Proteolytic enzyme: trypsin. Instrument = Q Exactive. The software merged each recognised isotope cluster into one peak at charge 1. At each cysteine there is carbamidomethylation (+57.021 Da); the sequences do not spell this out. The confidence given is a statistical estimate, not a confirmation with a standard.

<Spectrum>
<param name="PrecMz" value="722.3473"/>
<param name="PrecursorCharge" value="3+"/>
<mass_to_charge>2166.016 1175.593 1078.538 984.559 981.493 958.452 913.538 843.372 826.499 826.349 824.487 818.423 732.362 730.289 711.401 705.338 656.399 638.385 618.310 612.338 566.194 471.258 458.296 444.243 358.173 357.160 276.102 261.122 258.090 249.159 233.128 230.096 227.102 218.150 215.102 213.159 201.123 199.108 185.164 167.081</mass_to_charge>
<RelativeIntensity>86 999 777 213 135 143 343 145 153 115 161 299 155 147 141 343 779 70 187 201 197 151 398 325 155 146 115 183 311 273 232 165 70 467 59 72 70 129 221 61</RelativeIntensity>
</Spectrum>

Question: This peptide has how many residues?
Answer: Residues: 19.

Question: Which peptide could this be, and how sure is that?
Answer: QM(ox)SYGFLFPPYLSSSPEAK (99%)

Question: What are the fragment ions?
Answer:
y11: 1175.593
y10: 1078.538
y2: 218.150
y7: 705.338
y4: 444.243
b2-H2O: 258.090
y8: 818.423
int. PY-CO: 233.128
b5-NH3: 566.194
y6: 618.310
int. PY: 261.122
int. PPY: 358.173
int. PPYL: 471.258
b6: 730.289
b7: 843.372
y9: 981.493
int. PE-CO: 199.108
b7-NH3: 826.349
b2: 276.102
y2-NH3: 201.123
int. PE: 227.102

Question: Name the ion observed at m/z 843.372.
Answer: m/z 843.372 is assigned as b7, that is, the first 7 residues (QMSYGFL), charge 1+.

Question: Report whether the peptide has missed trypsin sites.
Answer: Zero.

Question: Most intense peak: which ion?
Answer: m/z 1175.593 = y11; the last 11 residues (PPYLSSSPEAK), charge 1+.